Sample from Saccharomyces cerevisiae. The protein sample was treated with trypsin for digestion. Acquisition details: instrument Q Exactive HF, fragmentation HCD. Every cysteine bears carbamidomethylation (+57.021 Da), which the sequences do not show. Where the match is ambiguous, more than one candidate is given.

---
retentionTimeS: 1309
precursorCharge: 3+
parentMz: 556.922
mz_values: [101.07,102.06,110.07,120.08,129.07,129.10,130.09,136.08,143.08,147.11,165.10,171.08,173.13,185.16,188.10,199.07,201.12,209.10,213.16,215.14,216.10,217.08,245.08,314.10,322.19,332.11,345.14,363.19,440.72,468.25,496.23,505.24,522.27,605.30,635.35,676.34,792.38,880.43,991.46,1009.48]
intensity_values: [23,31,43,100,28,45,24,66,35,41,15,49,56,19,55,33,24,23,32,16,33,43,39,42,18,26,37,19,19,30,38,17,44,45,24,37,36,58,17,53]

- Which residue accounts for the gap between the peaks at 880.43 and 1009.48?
  The step is 129.05; glutamate (E) has residue mass 129.04 and matches it.

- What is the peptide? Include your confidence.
  NTDESIEGFAHSSFK [very high]

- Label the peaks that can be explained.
  147.11	y1
468.25	y4
605.30	y5
676.34	y6
880.43	y8
440.72	y8^2
1009.48	y9
505.24	y9^2
216.10	b2
129.10	y1-H2O
130.09	y1-NH3
991.46	y9-H2O
496.23	y9-H2O^2
199.07	b2-NH3
314.10	b3-NH3
188.10	a2
173.13	internal SI-CO
201.12	internal SI
209.10	internal AH
217.08	internal TD
245.08	internal DE
332.11	internal DES
102.06	immonium E
110.07	immonium H
120.08	immonium F

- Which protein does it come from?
  Isocitrate dehydrogenase [NADP], mitochondrial (IDP1, P21954), residues 201 to 215.

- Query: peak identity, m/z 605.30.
  Assignment for m/z 605.30: y5, i.e. the last 5 residues (HSSFK), charge 1+.

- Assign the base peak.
  m/z 120.08 represents immonium F, namely the immonium ion of phenylalanine.